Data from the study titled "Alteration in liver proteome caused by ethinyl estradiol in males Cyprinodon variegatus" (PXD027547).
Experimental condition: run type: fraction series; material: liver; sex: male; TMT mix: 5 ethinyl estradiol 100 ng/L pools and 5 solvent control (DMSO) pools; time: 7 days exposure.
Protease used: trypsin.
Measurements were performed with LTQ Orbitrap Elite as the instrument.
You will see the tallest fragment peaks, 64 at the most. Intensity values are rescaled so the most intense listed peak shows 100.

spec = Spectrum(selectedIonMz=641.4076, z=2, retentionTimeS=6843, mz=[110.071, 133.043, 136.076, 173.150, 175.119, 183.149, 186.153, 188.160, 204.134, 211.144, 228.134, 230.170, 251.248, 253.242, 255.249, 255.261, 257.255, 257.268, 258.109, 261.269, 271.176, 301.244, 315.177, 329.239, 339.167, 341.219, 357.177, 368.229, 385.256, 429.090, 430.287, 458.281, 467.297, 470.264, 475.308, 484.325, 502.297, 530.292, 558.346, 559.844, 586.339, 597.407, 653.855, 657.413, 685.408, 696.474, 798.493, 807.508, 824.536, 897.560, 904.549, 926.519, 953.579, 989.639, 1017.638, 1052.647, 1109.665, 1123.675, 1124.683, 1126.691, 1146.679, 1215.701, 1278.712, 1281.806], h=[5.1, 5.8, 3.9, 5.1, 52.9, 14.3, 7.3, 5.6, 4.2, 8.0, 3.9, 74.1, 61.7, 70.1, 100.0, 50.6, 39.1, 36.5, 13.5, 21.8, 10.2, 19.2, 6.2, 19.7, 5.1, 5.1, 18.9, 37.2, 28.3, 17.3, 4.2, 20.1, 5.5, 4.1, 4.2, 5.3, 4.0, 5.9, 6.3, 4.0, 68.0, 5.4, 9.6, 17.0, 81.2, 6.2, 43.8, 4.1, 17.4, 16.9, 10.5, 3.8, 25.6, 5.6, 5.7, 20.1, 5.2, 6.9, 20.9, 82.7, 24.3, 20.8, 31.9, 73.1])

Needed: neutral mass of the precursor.
Neutral mass = 2 × (m/z − 1.00728) = 1280.801 Da.

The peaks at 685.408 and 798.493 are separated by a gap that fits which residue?
Observed difference: 113.085. Matching residue: leucine or isoleucine (L/I). Residue mass: 113.084.

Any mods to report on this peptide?
Affirmative: a TMT 6/10/11-plex tag on the N-terminus.

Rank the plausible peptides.
[+229.1629]-VEQVIVPLR
Certainty: very strong, 99%

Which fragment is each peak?
175.119: y1
230.170: cleaved tag
271.176: y2-NH3
301.244: a1
329.239: b1
339.167: internal EQV-H2O
341.219: internal QVI
357.177: internal EQV
368.229: y3-NH3
385.256: y3
430.287: a2
458.281: b2
467.297: y4-NH3
470.264: internal EQVI
484.325: y4
558.346: a3
586.339: b3
597.407: y5
657.413: a4
685.408: b4
696.474: y6
798.493: b5
807.508: y7-NH3
824.536: y7
897.560: b6
953.579: y8
1281.806: precursor